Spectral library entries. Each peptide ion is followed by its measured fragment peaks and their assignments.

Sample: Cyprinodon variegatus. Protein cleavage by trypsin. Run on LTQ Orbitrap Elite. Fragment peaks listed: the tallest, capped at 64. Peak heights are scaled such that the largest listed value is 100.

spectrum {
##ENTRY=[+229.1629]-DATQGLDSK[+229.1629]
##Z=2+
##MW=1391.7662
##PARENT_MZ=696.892
{173.150, 4.4};
{175.119, 1.2};
{176.160, 1.2};
{186.153, 3.3};
{210.350, 1.2};
{230.170, 35.8} intact tag;
{248.182, 2.0};
{251.248, 91.2};
{253.242, 100.0};
{253.254, 34.5};
{255.249, 18.9};
{255.261, 35.9};
{257.256, 17.5};
{257.268, 41.8};
{261.269, 18.1};
{273.213, 6.9};
{284.545, 1.3};
{308.193, 1.4};
{345.197, 19.9} b1;
{374.591, 1.2};
{376.277, 5.9} y1;
{388.240, 7.4} a2;
{416.235, 10.1} b2;
{429.088, 7.2};
{445.765, 4.2};
{445.890, 1.6};
{451.853, 1.2};
{463.309, 19.6} y2;
{473.256, 1.3};
{489.288, 3.3} a3;
{490.599, 1.2};
{499.271, 2.2} b3-H2O;
{517.283, 9.2} b3;
{534.310, 2.3};
{578.333, 6.6} y3;
{586.995, 1.3};
{589.638, 1.2};
{617.348, 4.4} a4;
{626.998, 1.3};
{644.637, 1.5};
{645.342, 9.7} b4;
{694.579, 1.2};
{702.362, 9.4} b5;
{705.348, 1.2};
{719.248, 1.2};
{740.559, 1.5};
{748.442, 8.9} y5;
{786.517, 1.3};
{787.450, 4.5} a6;
{799.751, 1.3};
{808.583, 1.5};
{815.449, 4.8} b6;
{876.497, 1.7} y6;
{930.469, 10.5} b7;
{969.516, 1.4};
{977.541, 5.6} y7;
{1006.468, 1.7};
{1048.578, 5.2} y8;
{1163.607, 3.5};
{1219.629, 3.1};
{1235.632, 3.6};
{1236.649, 10.3};
{1238.656, 15.6};
{1392.773, 19.7} p
}
Confidence: confident